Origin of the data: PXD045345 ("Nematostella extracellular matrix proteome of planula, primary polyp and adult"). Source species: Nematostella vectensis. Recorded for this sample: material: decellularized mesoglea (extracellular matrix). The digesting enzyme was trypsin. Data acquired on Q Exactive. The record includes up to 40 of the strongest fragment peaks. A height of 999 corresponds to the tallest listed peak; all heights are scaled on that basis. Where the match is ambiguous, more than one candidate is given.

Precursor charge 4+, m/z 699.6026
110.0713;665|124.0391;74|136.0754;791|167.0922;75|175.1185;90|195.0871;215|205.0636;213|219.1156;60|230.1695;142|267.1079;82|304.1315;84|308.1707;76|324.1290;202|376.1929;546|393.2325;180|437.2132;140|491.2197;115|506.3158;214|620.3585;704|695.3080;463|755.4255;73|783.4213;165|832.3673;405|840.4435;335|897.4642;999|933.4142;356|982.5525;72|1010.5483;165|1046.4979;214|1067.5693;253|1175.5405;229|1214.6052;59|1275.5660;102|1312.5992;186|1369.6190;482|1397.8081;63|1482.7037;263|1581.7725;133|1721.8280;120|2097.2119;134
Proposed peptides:
1. [+229.1629]-YLNYGGLGM[+15.9949]VIGHEITHGFDGSGR, very high
Modified residues: a TMT 6/10/11-plex tag on the N-terminus and oxidation on M9; Calculated mass: 2794.3700 Da; Error: +4.0 ppm; Bonds covered: 20 of 23; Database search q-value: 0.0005; From protein: Uncharacterized protein (NEMVEDRAFT_v1g116629, A7SFL4); Order not shown by the fragments: G18-F19, G21-G23
Annotated peaks:
ion	m/z
b(6)	897.46
imm Y	136.08
b(3)	620.36
imm H	110.07
y(4)	376.19
y(13)	1369.62
y(7)	695.31
y(8)	832.37
y(9)	933.41
b(5)	840.44
y(14)	1482.70
b(8)	1067.57
y(11)	1175.54
int. GH	195.09
b(2)	506.32
y(10)	1046.50
int. GM[+15.9949]	205.06
int. GHE	324.13
y(12)	1312.60
b(1)	393.23
b(4)	783.42
b(7)	1010.55
tag ion	230.17
int. IGHE	437.21
y(15)	1581.77
y(17)-CH4SO	1721.83
y(5)	491.22
y(1)	175.12
int. GM[+15.9949]V	304.13
int. HE	267.11
int. IGH	308.17
int. GH-CO	167.09
a(4)	755.43
a(7)	982.55
b(9)	1214.61